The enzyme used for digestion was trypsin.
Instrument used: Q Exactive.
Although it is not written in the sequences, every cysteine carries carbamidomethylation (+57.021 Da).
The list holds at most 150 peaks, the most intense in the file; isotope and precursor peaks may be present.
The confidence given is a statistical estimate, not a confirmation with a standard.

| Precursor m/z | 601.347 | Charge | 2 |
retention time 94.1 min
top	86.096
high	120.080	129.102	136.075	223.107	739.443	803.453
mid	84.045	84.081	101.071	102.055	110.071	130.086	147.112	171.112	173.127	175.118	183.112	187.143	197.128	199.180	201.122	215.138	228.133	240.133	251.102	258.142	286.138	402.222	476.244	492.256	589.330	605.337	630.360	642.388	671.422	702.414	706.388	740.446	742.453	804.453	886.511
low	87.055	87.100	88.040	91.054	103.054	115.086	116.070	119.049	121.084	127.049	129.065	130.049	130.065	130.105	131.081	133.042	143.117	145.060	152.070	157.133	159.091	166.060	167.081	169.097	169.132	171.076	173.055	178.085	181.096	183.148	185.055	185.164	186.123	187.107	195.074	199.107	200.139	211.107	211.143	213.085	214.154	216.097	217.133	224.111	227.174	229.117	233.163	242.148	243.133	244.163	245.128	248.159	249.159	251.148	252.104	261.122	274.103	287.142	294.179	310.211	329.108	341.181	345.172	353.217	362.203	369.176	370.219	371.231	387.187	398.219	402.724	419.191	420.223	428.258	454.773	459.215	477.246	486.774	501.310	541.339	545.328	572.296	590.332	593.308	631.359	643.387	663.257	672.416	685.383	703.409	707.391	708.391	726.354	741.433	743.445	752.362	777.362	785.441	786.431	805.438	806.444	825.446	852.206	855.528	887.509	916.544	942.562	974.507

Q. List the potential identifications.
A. GDLITIINNTK
Est. probability: 90%
Could also be: none close

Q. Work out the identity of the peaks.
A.
- 84.081: imm(K-17)
- 86.096: imm(L/I)
- 87.055: imm(N)
- 87.100: imm(L/I) iso1
- 88.040: imm(D)
- 129.102: y1-18
- 130.086: y1-17
- 145.060: a2
- 147.112: y1
- 173.055: b2
- 248.159: y2
- 258.142: a3
- 286.138: b3
- 287.142: b3 iso1
- 345.172: y3-17
- 362.203: y3
- 459.215: y4-17
- 476.244: y4
- 477.246: y4 iso1
- 572.296: y5-17
- 589.330: y5
- 590.332: y5 iso1
- 685.383: y6-17
- 702.414: y6
- 785.441: y7-18
- 786.431: y7-17
- 803.453: y7
- 804.453: y7 iso1
- 916.544: y8

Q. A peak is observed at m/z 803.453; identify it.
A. m/z 803.453, ion y7, the last 7 residues (TIINNTK), charge 1+.